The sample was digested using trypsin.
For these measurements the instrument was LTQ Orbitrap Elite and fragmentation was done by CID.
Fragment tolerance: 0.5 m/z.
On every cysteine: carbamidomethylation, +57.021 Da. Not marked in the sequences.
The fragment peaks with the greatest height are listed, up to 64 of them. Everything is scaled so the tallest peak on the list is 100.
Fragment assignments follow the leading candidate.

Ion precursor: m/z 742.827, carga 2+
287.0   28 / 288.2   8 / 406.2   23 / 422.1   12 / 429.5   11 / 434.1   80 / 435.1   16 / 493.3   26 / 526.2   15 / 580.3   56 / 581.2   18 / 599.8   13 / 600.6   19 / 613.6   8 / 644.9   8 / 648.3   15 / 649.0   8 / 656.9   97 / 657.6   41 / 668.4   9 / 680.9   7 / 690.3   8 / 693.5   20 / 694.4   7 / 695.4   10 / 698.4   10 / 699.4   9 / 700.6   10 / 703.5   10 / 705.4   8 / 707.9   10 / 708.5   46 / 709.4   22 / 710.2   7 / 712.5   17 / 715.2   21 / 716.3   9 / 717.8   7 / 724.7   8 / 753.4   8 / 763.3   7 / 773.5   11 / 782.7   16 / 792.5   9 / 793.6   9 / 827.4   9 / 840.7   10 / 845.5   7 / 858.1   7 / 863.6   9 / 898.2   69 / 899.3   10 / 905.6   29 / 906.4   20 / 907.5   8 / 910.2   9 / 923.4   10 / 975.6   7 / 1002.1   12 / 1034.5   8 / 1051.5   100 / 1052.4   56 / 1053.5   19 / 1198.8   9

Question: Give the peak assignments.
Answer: y4 at 493.3 | y5 +S at 580.3 | y6 +L at 693.5 | y9 +PNF at 1051.5 | y11++ +NF at 656.9 | b3 +[Carbamyl]-ENF at 434.1 | b6 +PNF at 792.5 | b7 +L at 905.6 | b8-NH3 at 975.6 | a3 at 406.2 | b3 iso1 at 435.1 | y5 iso1 at 581.2 | y6 iso1 at 694.4 | b7 iso1 at 906.4 | y9 iso1 at 1052.4

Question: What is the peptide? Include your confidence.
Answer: [Carbamyl]-ENFPNFLSACDK (confidence 0.85) or something else (confidence 0.15)

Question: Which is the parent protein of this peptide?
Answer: Protein S100-A7A (S100A7A, Q86SG5), residues 38 to 49 (not unique: other genes encoding it, 1).

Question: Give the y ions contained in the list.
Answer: y4, y5, y6, y9 and y11.

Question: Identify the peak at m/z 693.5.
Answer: The peak at m/z 693.5 is assigned to y6, which represents the last 6 residues (LSACDK), charge 1+.

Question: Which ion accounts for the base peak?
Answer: The identity of the m/z 1051.5 peak is y9: the last 9 residues (PNFLSACDK), charge 1+.